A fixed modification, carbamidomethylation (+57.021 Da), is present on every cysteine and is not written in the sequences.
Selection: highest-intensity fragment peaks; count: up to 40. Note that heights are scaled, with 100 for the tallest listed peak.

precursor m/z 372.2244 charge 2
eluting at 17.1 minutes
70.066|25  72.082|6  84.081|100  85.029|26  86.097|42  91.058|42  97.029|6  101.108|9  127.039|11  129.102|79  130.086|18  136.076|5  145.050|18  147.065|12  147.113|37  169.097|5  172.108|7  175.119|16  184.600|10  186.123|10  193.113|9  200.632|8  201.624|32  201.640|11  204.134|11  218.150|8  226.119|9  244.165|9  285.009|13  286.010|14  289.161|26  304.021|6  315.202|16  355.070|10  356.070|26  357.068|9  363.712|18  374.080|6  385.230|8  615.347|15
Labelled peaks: 84.081 is Imm-K-NH3, 129.102 is y1-H2O, 147.113 is y1, 70.066 is Imm-P, 130.086 is y1-NH3, 363.712 is p-NH3(2+), 315.202 is y3, 615.347 is y7, 186.123 is b2, 101.108 is a1, 218.150 is y2, 169.097 is b2-NH3
First choice: KGAATPAK (confidence 0.95); alternatively KTGAAPAK (confidence 0.05)
Chemical formula: C32H58N10O10
Calculated monoisotopic mass: 742.4337 Da
Error: +0.7 ppm
Explained intensity: 45%
Backbone bonds with an ion: 5 of 7
Source protein: Nucleolin (Ncl, P09405)
Taxon: Mus musculus
Observed mass: 742.434 Da

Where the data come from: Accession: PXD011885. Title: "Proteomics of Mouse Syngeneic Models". Sample organism: Mus musculus. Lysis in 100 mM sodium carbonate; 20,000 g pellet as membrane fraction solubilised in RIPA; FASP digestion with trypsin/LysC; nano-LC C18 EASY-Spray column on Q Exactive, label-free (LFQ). Recorded for this sample: strain: CT26; tumor type: colorectal cancer; extract: membrane-enriched fraction. Proteins were subjected to digestion with trypsin. Acquisition details: instrument Q Exactive, fragmentation HCD.